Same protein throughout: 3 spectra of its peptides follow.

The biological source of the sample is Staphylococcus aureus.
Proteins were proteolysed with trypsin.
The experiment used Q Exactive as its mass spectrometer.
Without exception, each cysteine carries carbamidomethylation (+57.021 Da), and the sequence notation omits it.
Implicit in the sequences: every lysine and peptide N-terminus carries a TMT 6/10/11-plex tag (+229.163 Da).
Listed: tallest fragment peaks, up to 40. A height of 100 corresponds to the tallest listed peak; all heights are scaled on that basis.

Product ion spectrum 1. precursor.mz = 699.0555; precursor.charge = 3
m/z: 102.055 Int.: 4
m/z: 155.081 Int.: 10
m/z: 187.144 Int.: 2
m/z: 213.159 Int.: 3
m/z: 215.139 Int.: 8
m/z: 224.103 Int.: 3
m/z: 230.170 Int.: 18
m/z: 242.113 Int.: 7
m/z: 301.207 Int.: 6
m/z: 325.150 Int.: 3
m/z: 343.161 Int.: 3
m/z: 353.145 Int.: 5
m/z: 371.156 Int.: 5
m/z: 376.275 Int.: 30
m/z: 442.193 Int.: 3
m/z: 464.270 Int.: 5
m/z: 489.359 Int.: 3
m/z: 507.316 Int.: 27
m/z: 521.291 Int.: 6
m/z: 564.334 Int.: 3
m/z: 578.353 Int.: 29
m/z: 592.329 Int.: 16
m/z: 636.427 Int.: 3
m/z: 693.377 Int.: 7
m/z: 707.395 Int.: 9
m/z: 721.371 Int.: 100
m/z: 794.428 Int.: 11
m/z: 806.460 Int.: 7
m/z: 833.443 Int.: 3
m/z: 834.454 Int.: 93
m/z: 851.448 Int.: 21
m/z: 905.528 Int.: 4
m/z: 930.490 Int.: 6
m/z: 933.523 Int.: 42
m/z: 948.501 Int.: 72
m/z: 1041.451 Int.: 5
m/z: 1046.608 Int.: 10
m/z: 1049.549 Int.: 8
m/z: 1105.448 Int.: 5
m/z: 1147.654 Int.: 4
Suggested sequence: AYGAELVLTPGSEAMK
Conf.: high
Next best: -
Assigned peaks:
102.055: E immonium
155.081: int. PG
187.144: int. LT-CO
213.159: int. LV
215.139: int. LT
224.103: int. PGS-H2O
230.170: intact tag
242.113: int. PGS
301.207: b1
343.161: int. TPGS
371.156: int. PGSE
376.275: y1
442.193: int. PGSEA
464.270: b2
507.316: y2
521.291: b3
564.334: a4
578.353: y3
592.329: b4
693.377: precursor-NH3+++
707.395: y4
721.371: b5
794.428: y5
806.460: a6
833.443: y6-H2O
834.454: b6
851.448: y6
905.528: a7
930.490: y7-H2O
933.523: b7
948.501: y7
1046.608: b8
1049.549: y8
1147.654: b9

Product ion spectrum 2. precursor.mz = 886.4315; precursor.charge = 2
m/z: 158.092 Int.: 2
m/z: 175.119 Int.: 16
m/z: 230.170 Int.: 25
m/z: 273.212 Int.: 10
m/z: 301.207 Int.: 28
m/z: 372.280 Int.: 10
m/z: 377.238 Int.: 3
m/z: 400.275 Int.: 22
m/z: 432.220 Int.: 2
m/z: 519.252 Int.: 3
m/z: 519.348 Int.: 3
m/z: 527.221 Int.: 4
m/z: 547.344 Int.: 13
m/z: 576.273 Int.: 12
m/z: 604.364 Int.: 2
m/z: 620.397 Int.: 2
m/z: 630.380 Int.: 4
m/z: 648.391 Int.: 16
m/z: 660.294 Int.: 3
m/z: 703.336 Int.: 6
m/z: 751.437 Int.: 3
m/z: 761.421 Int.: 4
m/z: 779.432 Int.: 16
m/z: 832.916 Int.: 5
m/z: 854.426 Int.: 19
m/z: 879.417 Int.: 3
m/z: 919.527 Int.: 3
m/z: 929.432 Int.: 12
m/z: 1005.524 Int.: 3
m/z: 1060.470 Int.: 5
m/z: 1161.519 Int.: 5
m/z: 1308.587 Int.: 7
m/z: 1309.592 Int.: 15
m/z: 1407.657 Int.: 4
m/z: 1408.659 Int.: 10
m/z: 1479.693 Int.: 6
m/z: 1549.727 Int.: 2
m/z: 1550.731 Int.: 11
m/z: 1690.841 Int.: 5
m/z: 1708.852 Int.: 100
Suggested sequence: AVFTMPETM[Oxidation]SQER
Conf.: high
Next best: -
Assigned peaks:
158.092: y1-NH3
175.119: y1
230.170: intact tag
273.212: a1
301.207: b1
372.280: a2
400.275: b2
432.220: y3
519.252: y4
519.348: a3
547.344: b3
620.397: a4
630.380: b4-H2O
648.391: b4
703.336: y6-CH4SO
751.437: a5
761.421: b5-H2O
779.432: b5
854.426: precursor-CH4SO++
929.432: y8-CH4SO
1005.524: b7
1060.470: y9-CH4SO
1161.519: y10-CH4SO
1308.587: y11-CH4SO
1407.657: y12-CH4SO

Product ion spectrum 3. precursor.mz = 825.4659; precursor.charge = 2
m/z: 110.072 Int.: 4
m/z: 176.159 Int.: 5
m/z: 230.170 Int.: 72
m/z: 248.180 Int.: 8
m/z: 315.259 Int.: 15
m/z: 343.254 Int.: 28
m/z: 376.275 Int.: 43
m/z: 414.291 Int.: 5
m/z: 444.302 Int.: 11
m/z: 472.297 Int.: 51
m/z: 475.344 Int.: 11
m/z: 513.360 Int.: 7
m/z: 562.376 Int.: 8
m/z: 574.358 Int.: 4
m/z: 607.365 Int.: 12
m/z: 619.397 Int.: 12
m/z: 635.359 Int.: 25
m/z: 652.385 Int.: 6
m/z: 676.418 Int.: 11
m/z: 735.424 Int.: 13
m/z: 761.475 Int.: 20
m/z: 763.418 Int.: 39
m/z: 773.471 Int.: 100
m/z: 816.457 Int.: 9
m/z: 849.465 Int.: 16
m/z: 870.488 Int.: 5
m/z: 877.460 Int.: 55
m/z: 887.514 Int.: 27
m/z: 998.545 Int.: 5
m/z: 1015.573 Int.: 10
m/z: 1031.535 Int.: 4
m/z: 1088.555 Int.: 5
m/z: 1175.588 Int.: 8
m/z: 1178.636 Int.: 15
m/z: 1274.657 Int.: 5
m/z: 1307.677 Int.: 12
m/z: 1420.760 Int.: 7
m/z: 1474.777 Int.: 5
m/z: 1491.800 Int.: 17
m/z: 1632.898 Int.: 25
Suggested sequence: LEYQNPGGSVK
Conf.: high
Next best: -
Assigned peaks:
230.170: intact tag
315.259: a1
343.254: b1
376.275: y1
444.302: a2
472.297: b2
475.344: y2
562.376: y3
607.365: a3
619.397: y4
635.359: b3
676.418: y5
735.424: a4
763.418: b4
773.471: y6
816.457: precursor-H2O++
849.465: a5
870.488: y7-NH3
877.460: b5
887.514: y7
998.545: y8-NH3
1015.573: y8
1031.535: b7
1088.555: b8
1175.588: b9
1178.636: y9
1274.657: b10
1307.677: y10

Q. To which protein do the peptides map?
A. Cysteine synthase (cysK, P63870).

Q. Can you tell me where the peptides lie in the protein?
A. LEYQNPGGSVK (36-46), AVFTMPETMSQER (92-104), AYGAELVLTPGSEAMK (110-125).

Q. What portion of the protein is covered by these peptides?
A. Residue count: 40 covered of 310 total (13%).